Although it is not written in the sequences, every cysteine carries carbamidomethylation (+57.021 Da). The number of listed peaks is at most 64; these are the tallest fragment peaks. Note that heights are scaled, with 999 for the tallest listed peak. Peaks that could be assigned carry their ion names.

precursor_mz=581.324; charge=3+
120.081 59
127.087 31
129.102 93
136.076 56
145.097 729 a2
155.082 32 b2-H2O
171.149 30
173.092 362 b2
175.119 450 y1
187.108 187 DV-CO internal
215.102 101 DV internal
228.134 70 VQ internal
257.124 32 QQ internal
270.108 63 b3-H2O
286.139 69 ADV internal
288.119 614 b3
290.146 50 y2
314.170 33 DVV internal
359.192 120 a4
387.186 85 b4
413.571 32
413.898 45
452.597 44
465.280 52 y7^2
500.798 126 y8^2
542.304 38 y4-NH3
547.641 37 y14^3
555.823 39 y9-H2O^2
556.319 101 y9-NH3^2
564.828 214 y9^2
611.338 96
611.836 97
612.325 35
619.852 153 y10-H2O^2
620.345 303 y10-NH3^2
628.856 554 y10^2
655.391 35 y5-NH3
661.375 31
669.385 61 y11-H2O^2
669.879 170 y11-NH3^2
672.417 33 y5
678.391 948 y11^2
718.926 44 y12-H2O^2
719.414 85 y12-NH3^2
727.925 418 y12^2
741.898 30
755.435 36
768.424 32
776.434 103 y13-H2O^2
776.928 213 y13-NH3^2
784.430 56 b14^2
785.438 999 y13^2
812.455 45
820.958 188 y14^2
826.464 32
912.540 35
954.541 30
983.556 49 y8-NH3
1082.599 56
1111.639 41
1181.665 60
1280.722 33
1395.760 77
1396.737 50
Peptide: TADVVQQAKEIIRDR
Confidence: 0.99
Mods: none | Matched intensity: 87% | Residues whose order the peaks leave open: K9-E10, I11-R13

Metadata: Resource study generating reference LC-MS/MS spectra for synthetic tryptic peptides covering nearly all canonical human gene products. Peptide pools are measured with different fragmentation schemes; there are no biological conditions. Experimental condition: run type: standard. Peptide fragmentation: HCD. Source: synthetic peptides.